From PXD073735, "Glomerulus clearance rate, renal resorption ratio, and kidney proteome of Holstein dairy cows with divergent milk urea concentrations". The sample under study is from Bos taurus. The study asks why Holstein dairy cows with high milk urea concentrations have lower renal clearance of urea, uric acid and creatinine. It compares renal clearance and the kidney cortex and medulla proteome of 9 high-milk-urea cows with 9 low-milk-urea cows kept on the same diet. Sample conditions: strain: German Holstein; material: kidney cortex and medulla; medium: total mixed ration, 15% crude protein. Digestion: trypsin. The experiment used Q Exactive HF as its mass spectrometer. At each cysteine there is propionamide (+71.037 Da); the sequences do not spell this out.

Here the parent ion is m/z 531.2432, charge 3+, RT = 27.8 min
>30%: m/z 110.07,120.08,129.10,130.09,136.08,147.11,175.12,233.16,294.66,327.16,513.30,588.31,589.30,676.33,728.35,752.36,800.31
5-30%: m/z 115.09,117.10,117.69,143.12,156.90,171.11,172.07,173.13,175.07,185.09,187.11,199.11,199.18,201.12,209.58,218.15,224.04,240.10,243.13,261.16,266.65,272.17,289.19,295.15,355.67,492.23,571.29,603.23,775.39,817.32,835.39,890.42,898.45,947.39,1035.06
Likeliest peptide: DSSGQQVDVSPTSQ(+0.98)R - 90%
Precursor mass error: -2.8 ppm | Intensity explained: 24% | Cleavages seen: 7 of 14 | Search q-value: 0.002
Labelled peaks: [(175.07, "a2"), (175.12, "y1"), (295.15, "y5++"), (492.23, "y4"), (571.29, "y5-H2O"), (589.30, "y5"), (603.23, "b6"), (676.33, "y6"), (775.39, "y7"), (800.31, "b8-NH3"), (817.32, "b8"), (890.42, "y8")]